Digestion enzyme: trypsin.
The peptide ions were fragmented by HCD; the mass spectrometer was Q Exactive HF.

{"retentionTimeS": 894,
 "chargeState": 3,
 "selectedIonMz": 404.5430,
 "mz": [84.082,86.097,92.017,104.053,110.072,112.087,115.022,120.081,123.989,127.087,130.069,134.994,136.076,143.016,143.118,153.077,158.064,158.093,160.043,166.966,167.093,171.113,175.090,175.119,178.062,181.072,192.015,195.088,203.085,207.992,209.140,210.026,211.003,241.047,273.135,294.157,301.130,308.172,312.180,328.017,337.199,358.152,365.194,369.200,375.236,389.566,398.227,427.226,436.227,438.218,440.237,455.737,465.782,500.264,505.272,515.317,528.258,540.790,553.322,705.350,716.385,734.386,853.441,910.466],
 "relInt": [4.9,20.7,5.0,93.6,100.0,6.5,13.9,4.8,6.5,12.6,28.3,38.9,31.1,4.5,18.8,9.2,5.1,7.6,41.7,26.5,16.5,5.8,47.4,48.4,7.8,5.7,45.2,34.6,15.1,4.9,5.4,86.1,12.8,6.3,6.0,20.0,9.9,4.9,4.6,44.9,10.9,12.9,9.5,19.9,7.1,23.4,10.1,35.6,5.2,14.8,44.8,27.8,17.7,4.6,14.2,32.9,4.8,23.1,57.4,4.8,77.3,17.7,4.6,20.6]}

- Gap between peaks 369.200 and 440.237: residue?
  It works out to 71.037, which fits alanine (A) (residue mass 71.037).

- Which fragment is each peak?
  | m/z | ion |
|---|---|
| 175.119 | y1 |
| 312.180 | y2 |
| 369.200 | y3 |
| 440.237 | y4 |
| 553.322 | y5 |
| 716.385 | y6 |
| 853.441 | y7 |
| 427.226 | y7^2 |
| 910.466 | y8 |
| 455.737 | y8^2 |
| 505.272 | y9^2 |
| 540.790 | y10^2 |
| 203.085 | b2 |
| 158.093 | y1-17 |
| 175.090 | a2 |
| 143.118 | internal AV-28 |
| 167.093 | internal GH-28 |
| 171.113 | internal AV |
| 195.088 | internal GH |
| 273.135 | internal HY-28 |
| 294.157 | internal VGH |
| 301.130 | internal HY |
| 358.152 | internal GHY |
| 365.194 | internal AVGH |
| 86.097 | immonium L/I |
| 104.053 | immonium M |
| 110.072 | immonium H |
| 112.087 | immonium R-17 |
| 136.076 | immonium Y |

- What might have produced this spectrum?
  MAVGHYLAGHR (very strong)

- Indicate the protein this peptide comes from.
  Methionyl-tRNA formyltransferase (fmt, A0A0S4KV64), residues 291 to 301.

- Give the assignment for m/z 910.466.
  The signal at m/z 910.466 corresponds to y8, namely the last 8 residues (GHYLAGHR), charge 1+.

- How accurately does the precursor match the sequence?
  With a calculated m/z of 404.5416, the error comes to +3.5 ppm.